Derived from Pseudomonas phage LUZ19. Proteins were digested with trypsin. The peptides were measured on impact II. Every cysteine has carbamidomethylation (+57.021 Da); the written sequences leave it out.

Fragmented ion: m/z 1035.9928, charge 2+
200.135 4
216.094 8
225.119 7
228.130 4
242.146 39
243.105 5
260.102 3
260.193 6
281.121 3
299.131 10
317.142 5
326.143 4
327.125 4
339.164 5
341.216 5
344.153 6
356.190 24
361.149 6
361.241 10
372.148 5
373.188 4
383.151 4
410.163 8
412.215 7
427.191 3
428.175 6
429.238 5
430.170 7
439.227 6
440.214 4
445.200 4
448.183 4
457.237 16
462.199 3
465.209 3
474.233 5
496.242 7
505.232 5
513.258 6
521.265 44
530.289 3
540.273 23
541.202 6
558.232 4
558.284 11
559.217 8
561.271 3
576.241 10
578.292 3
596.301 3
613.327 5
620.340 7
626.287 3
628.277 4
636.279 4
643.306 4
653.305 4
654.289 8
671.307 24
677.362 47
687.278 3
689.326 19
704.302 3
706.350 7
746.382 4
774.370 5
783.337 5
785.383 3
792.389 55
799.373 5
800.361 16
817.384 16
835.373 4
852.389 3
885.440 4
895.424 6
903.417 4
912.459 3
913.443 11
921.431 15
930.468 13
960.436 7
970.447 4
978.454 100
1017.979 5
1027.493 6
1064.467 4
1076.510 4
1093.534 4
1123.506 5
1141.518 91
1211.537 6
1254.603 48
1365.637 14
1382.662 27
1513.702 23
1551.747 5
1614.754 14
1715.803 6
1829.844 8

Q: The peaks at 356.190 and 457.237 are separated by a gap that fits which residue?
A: Spacing 101.047 -> threonine (T), residue mass 101.048.

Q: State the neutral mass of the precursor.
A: It is 2069.971 Da, since (m/z − 1.00728) × 2 gives that value.

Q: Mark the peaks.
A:
260.193,y2+
361.241,y3+
521.265,y4+
620.340,y5+
677.362,y6+
792.389,y7+
921.431,y8+
978.454,y9+
1141.518,y10+
1254.603,y11+
1382.662,y12+
1513.702,y13+
1614.754,y14+
1715.803,y15+
1829.844,y16+
242.146,b2+
356.190,b3+
457.237,b4+
558.284,b5+
689.326,b6+
817.384,b7+
930.468,b8+
1093.534,b9+
774.370,y7-H2O+
903.417,y8-H2O+
960.436,y9-H2O+
1123.506,y10-H2O+
1365.637,y12-NH3+
970.447,y17-H2O++
339.164,b3-NH3+
439.227,b4-H2O+
440.214,b4-NH3+
540.273,b5-H2O+
671.307,b6-H2O+
799.373,b7-H2O+
800.361,b7-NH3+
912.459,b8-H2O+
913.443,b8-NH3+
1076.510,b9-NH3+
530.289,a5+
1027.493,prec-NH3++
299.131,NTT-H2O internal
317.142,NTT internal
326.143,QNT-H2O internal
344.153,QNT internal
373.188,MQL internal
445.200,QNTT internal
448.183,NTTM internal
462.199,TTMQ internal
474.233,TMQL internal

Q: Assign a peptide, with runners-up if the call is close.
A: LQNTTMQLYGEN[+0.9840]GVCTLK (prob. 99%)

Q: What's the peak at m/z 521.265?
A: mz=521.265; ion=y4+; description=the last 4 residues (CTLK), charge 1+

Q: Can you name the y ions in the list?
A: y2, y3, y4, y5, y6, y7, y8, y9, y10, y11, y12, y13, y14, y15 and y16.

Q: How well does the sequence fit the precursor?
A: Error in ppm: -2.5 (calculated m/z 1035.9954).